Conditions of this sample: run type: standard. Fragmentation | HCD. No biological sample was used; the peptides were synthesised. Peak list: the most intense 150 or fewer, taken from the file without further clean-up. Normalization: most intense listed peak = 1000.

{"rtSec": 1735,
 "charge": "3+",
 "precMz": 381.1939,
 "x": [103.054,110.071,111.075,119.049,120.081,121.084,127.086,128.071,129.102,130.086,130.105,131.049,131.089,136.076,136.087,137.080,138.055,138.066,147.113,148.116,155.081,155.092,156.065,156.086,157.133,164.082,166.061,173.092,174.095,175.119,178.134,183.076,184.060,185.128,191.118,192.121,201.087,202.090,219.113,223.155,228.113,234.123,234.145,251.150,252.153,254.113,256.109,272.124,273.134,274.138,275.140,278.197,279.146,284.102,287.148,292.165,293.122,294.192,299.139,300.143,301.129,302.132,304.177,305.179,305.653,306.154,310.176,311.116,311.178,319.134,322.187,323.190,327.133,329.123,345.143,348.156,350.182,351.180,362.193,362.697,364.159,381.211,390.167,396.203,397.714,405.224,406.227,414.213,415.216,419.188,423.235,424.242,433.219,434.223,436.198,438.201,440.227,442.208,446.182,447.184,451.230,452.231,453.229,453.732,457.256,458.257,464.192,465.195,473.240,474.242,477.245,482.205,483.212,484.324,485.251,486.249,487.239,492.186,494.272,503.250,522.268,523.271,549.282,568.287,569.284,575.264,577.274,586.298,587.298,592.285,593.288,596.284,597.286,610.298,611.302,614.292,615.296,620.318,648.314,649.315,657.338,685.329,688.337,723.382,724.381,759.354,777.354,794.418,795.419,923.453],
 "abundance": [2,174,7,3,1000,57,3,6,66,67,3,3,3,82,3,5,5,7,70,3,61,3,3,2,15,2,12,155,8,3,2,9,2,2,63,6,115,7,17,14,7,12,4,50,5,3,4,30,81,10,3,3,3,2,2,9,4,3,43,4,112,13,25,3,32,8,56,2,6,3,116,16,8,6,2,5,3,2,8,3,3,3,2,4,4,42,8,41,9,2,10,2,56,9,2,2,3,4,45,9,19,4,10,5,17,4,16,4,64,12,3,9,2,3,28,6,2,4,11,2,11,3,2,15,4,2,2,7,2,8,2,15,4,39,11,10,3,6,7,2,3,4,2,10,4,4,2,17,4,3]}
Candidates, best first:
#1 FAEALHYYK [99%]
Formula: C56H76N12O14 | Observed mass: 1140.560 Da | Residues the ladder does not order: F1-A2
Ion assignments: 110.071 -> imm H | 111.075 -> imm H 13C | 120.081 -> imm F | 121.084 -> imm F 13C | 129.102 -> y1-18 | 130.086 -> y1-17 | 130.105 -> y1-18 13C | 131.089 -> y1-17 13C | 136.076 -> imm Y | 137.080 -> imm Y 13C | 147.113 -> y1 | 148.116 -> y1 13C | 157.133 -> int. AL-28 | 173.092 -> int. AE-28 | 174.095 -> int. AE-28 13C | 183.076 -> int. AE-18 | 185.128 -> int. AL | 191.118 -> a2 | 192.121 -> a2 13C | 201.087 -> int. AE | 202.090 -> int. AE 13C | 219.113 -> b2 | 223.155 -> int. LH-28 | 251.150 -> int. LH | 252.153 -> int. LH 13C | 254.113 -> int. AEA-18 | 272.124 -> int. AEA | 273.134 -> int. HY-28 | 274.138 -> int. HY-28 13C | 275.140 -> int. HY-28 13C2 | 292.165 -> y2-18 | 299.139 -> int. YY-28 | 300.143 -> int. YY-28 13C | 301.129 -> int. HY | 302.132 -> int. HY 13C | 305.653 -> y4^2 | 306.154 -> y4^2 13C | 310.176 -> y2 | 311.178 -> y2 13C | 322.187 -> int. ALH | 323.190 -> int. ALH 13C | 327.133 -> int. YY | 348.156 -> b3 | 362.193 -> y5^2 | 362.697 -> y5^2 13C | 397.714 -> y6^2 | 414.213 -> int. LHY | 415.216 -> int. LHY 13C | 419.188 -> b4 | 451.230 -> int. EALH | 452.231 -> int. EALH 13C | 453.229 -> y7-18^2 | 453.732 -> y7-18^2 13C | 464.192 -> int. HYY | 465.195 -> int. HYY 13C | 473.240 -> y3 | 474.242 -> y3 13C | 485.251 -> int. ALHY | 577.274 -> int. LHYY | 592.285 -> y4-18 | 593.288 -> y4-18 13C | 610.298 -> y4 | 611.302 -> y4 13C | 723.382 -> y5 | 724.381 -> y5 13C | 794.418 -> y6 | 795.419 -> y6 13C | 923.453 -> y7